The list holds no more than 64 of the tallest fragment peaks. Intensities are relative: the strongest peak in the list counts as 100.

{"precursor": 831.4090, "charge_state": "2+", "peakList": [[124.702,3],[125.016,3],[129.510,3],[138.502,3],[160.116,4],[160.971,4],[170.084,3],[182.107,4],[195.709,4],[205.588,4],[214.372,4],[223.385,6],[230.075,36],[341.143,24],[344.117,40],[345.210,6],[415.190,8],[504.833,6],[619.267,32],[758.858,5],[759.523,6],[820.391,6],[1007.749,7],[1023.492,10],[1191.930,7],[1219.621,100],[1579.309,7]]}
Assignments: 345.210 (y3 +PTK); 1219.621 (y12); 230.075 (b2 +DN); 344.117 (b3 +N)
Proposed sequence: DNNVPVSYSGNGIPTK (0.90)
Mods: none
Elemental formula: C71H112N20O26
Bonds covered: 4 of 15
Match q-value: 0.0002
Neutral mass: 1660.803 Da
Stretches of unproven order: D1-N2, P5-I13, P14-K16

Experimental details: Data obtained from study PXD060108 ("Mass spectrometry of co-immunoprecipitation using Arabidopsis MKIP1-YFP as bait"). Species of origin: Arabidopsis thaliana. Sample conditions: strain: Col-0; extract: anti-YFP co-immunoprecipitate. Proteolytic enzyme: trypsin. The mass spectrometer used for acquisition was Q Exactive. Fragments with a clear isotope pattern were recalculated as singly charged ions.